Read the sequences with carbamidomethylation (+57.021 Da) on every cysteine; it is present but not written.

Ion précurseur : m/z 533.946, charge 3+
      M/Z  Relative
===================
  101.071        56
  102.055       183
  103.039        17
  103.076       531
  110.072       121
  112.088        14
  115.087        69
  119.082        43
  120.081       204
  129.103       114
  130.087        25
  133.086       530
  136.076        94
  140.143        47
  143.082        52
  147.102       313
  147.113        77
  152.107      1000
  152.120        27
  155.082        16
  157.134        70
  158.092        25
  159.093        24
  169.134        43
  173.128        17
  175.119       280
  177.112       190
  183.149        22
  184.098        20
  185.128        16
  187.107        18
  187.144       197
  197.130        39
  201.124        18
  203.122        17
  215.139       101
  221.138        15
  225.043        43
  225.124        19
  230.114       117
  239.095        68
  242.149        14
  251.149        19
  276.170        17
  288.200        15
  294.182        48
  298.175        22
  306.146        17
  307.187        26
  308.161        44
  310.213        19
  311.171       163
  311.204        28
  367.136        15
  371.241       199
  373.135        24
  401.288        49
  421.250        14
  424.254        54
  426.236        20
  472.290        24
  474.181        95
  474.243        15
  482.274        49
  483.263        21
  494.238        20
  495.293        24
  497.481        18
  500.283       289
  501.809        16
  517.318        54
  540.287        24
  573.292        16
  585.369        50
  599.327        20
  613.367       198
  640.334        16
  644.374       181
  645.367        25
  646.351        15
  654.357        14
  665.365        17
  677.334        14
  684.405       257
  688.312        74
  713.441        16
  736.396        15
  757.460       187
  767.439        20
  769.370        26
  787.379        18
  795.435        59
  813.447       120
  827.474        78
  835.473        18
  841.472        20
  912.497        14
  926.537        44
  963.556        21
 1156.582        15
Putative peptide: TLTQEDVEALEK(cr)R - 99%
Elemental formula: C68H114N18O26
Bonds covered: 10 of 12
Observed mass: 1598.816 Da
Order not shown by the fragments: T1-L2, T3-Q4
Fragment matches: 101.071 -> Imm-Q | 102.055 -> Imm-E | 112.088 -> Imm-R-NH3 | 158.092 -> y1-NH3 | 175.119 -> y1 | 187.144 -> a2 | 197.130 -> b2-H2O | 215.139 -> b2 | 298.175 -> b3-H2O | 307.187 -> y4²⁺ | 371.241 -> y2 | 373.135 -> internal QED | 426.236 -> b4-H2O | 474.181 -> internal TQED | 482.274 -> y3-H2O | 500.283 -> y3 | 573.292 -> b5 | 613.367 -> y4 | 684.405 -> y5 | 688.312 -> b6 | 769.370 -> b7-H2O | 787.379 -> b7 | 795.435 -> y6-H2O | 813.447 -> y6 | 1156.582 -> y9

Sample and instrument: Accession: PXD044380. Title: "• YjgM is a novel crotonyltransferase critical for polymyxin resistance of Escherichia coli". The biological material was derived from Escherichia coli. The study asks whether lysine crotonylation occurs in Escherichia coli and how the crotonyltransferase YjgM affects polymyxin resistance through crotonylation of PmrA. Crotonylated peptides were enriched from whole-cell protein digests and analysed by LC-MS/MS. Only one wild-type run is deposited here. Whole-cell protein digested with trypsin; crotonyl-lysine peptides enriched with anti-crotonyl resin; nanoLC on a 15 cm C18 column with a 40 min gradient; NSI Q Exactive Plus MS/MS. The sample: material: whole-cell protein; genotype: wild type; extract: crotonyl-lysine peptide enrichment. Protein digestion was performed with trypsin. The experiment used HCD for fragmentation.